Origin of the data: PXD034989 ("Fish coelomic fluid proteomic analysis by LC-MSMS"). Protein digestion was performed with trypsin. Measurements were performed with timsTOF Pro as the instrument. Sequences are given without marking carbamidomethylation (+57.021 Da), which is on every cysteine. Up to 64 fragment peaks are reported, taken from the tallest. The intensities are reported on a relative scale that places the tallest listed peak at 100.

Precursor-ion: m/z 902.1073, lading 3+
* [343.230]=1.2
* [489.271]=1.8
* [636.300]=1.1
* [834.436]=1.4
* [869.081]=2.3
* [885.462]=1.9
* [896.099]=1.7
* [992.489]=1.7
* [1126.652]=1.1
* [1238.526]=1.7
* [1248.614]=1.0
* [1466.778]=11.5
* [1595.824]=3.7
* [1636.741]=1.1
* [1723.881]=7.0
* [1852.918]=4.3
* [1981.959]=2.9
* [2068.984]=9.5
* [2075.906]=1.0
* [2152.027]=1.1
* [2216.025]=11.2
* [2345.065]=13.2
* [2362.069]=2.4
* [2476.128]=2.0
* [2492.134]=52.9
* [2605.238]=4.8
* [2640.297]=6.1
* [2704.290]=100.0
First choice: VLFEM(ox)SEEGAEPQDKIQEEGVPVK (secure)
Molecular formula: C117H186N28O43S | Theoretical neutral mass: 2703.2949 Da | Precursor error: +1.9 ppm | Matched intensity: 94% | Backbone bonds with an ion: 13 of 23 | Precursor neutral mass: 2703.300 Da | Order not fixed by the main ion series: G9-A10, P12-D14, K15-I16, Q17-V21, P22-K24
Peak identities:
* 343.23 = y3
* 489.27 = b4
* 636.30 = b5
* 869.08 = y23+++
* 885.46 = y8
* 896.10 = prec-H2O+++
* 1126.65 = y10
* 1238.53 = b11
* 1466.78 = y13
* 1595.82 = y14
* 1723.88 = y16
* 1852.92 = y17
* 1981.96 = y18
* 2068.98 = y19
* 2152.03 = y20-CH4SO
* 2216.03 = y20
* 2345.07 = y21
* 2362.07 = b21
* 2492.13 = y22
* 2605.24 = y23
* 2704.29 = prec